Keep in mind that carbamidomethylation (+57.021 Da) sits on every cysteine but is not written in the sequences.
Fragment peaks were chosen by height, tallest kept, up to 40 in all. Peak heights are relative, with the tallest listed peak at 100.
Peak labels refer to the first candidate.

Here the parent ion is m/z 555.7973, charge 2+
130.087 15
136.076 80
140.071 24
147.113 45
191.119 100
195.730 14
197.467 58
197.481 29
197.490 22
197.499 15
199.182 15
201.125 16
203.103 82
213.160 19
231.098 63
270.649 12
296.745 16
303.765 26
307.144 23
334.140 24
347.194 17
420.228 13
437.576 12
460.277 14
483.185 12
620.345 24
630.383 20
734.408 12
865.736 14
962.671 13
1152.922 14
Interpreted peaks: 147.11 -> y1 +K | 307.14 -> y2 +C | 420.23 -> y3 +L | 620.35 -> y5 +SL | 231.10 -> b2 +TE | 130.09 -> y1-NH3 | 203.10 -> a2
Assignment: TEFISLLCK
How sure: 99%
PTMs: only the fixed ones
Chemical formula: C50H83N11O15S
Theoretical neutral mass: 1109.5791 Da
Explained intensity: 31%
Backbone bonds with an ion: 5 of 8
Source protein: Myosin IF (MYO1F, A0A9L0TSY5)
Neutral mass: 1109.580 Da
Order not shown by the fragments: T1-E2, F3-I4, S5-L6

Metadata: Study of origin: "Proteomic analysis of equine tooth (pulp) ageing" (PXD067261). The analysed material came from Equus caballus. Recorded for this sample: material: dental pulp of cheek tooth; extract: guanidine hydrochloride extract. The sample was digested using trypsin. The instrument used was Q Exactive HF.